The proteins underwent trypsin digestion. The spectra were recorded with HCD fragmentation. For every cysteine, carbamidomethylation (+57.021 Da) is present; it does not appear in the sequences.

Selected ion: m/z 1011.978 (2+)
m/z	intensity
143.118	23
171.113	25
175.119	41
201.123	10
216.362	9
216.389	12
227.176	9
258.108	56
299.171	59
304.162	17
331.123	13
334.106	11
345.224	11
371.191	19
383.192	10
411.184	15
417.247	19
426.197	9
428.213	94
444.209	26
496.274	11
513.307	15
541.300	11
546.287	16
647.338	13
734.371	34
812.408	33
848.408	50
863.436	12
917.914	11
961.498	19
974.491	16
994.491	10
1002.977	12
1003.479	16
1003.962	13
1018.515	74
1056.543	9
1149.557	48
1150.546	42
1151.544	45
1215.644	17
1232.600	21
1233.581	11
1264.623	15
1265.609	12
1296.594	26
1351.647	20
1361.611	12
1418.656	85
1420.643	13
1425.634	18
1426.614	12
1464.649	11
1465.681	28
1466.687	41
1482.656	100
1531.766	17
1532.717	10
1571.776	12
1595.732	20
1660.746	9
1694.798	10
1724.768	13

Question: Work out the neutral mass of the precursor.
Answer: It is 2021.941 Da, since (m/z − 1.00728) × 2 gives that value.

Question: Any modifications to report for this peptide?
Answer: Yes. Reportable: oxidation on M8.

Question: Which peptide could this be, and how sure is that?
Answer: GIQEIGEM[+15.9949]MGLNSTELER (prob. 98%)

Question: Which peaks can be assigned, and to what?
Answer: a2 143.118, b2 171.113, y1 175.119, QE internal 258.108, b3 299.171, y2 304.162, GEM[+15.9949] internal 334.106, IQE internal 371.191, b4-NH3 411.184, y3 417.247, b4 428.213, a5 513.307, b5 541.300, y4 546.287, y5 647.338, y6 734.371, y7 848.408, y16-H2O(2+) 917.914, y8 961.498, precursor-H2O(2+) 1002.977, precursor-H2O(2+)+i 1003.479, y9 1018.515, y10 1149.557, y11-CH4SO 1232.600, y11 1296.594, y13-CH4SO 1418.656, y12 1425.634, y13-H2O 1464.649, y13 1482.656, y14 1595.732, y15 1724.768

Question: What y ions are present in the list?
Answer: y1, y2, y3, y4, y5, y6, y7, y8, y9, y10, y11, y12, y13, y14 and y15.

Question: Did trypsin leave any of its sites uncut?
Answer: Zero missed sites.